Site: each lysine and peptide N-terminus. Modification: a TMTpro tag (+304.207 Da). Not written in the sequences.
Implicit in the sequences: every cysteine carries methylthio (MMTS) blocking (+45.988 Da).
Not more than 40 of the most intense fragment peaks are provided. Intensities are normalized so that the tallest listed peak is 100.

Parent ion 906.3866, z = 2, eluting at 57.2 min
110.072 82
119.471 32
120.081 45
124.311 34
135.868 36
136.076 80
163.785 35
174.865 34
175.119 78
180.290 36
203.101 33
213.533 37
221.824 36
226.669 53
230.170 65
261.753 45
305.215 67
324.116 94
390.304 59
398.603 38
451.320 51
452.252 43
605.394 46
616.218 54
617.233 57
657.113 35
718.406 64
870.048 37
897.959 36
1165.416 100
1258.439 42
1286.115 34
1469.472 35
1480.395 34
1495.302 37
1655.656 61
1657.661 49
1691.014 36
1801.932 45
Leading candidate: INDALSCEYECR 85%; anything else 15%
Modifications: only the fixed ones
Chemical formula: C67[13C]7H119N17[15N]2O25S4
Monoisotopic mass: 1810.7683 Da
Error: -5.3 ppm
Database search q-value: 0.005
Protein: Protein FAM98B (FAM98B, Q52LJ0)
Position in protein: 210-221
Residues the ladder does not order: I1-D3, L5-E8, Y9-E10
Annotated peaks: 136.076 = Y immonium | 175.119 = y1 | 305.215 = cleaved tag | 324.116 = y2 | 390.304 = a1 | 616.218 = y4 | 718.406 = b4 | 1165.416 = y9

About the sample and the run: Sampled organism(s): Homo sapiens. Sample conditions: strain: LNCaP; material: nuclear lysate. Peptides were produced with trypsin as the protease. Mass spectrometer Orbitrap Exploris 480, fragmentation HCD.